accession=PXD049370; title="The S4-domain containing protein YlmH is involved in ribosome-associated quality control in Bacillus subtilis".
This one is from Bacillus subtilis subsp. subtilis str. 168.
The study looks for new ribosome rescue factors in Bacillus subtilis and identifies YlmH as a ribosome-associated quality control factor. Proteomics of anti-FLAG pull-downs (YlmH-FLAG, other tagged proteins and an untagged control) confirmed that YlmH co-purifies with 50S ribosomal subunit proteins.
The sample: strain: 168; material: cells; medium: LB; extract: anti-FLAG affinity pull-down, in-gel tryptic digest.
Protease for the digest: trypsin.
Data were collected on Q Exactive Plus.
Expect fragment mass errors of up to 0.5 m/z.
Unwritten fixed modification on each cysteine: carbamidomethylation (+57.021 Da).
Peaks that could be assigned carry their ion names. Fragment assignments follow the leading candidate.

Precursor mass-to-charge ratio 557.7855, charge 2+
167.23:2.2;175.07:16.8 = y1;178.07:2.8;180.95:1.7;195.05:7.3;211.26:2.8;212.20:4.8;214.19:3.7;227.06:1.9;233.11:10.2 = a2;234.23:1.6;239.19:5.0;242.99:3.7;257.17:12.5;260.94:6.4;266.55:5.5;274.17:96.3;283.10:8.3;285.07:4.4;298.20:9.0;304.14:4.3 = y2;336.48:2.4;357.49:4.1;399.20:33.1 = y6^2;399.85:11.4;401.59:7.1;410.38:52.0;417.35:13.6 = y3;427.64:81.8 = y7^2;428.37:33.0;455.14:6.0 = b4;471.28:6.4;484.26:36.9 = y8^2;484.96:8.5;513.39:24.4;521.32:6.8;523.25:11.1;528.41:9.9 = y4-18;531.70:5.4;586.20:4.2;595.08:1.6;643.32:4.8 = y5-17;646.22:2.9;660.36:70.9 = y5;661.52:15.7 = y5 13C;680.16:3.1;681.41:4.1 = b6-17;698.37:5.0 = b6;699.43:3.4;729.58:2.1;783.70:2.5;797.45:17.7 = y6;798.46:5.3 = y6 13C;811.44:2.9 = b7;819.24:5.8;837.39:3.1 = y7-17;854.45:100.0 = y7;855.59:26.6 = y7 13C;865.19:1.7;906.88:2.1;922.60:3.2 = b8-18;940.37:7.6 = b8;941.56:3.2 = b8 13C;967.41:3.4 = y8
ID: FLGHNELER
Match confidence: 99%
Calculated monoisotopic mass: 1113.5567 Da
Error: -0.2 ppm
Intensity explained: 56%
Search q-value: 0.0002
Measured neutral mass: 1113.556 Da
Residues whose order the peaks leave open: N5-E6